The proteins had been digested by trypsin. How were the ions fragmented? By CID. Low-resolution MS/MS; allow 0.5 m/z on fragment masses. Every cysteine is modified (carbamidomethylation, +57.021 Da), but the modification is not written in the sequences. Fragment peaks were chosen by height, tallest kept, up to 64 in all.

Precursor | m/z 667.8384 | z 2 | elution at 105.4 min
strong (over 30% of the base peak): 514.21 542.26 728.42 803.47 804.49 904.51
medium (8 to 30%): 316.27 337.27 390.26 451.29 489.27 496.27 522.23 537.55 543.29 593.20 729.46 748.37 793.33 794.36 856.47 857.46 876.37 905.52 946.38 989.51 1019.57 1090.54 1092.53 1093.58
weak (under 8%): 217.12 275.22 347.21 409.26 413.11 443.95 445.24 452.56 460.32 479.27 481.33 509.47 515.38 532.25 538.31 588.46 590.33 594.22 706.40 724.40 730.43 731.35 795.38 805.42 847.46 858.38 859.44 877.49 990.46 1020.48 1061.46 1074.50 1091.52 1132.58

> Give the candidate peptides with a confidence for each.
MLAYQWPGNVR, secure, 98%

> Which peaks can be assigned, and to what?
217.12 is a2+ | 316.27 is b3+ | 445.24 is y4+ | 451.29 is a4+ | 479.27 is b4+ | 542.26 is y5+ | 543.29 is y5+ M+1 | 590.33 is b5-NH3+ | 728.42 is y6+ | 729.46 is y6+ M+1 | 793.33 is b6+ | 794.36 is b6+ M+1 | 856.47 is y7+ | 857.46 is y7+ M+1 | 1019.57 is y8+ | 1020.48 is y8+ M+1 | 1061.46 is b9+ | 1090.54 is y9+ | 1091.52 is y9+ M+1 | 1132.58 is a10+

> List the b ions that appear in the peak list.
b3, b4, b6 and b9.

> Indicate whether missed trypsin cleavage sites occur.
Zero missed sites.

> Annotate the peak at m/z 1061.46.
The signal at m/z 1061.46 is annotated b9+: the first 9 residues (MLAYQWPGN), charge 1+.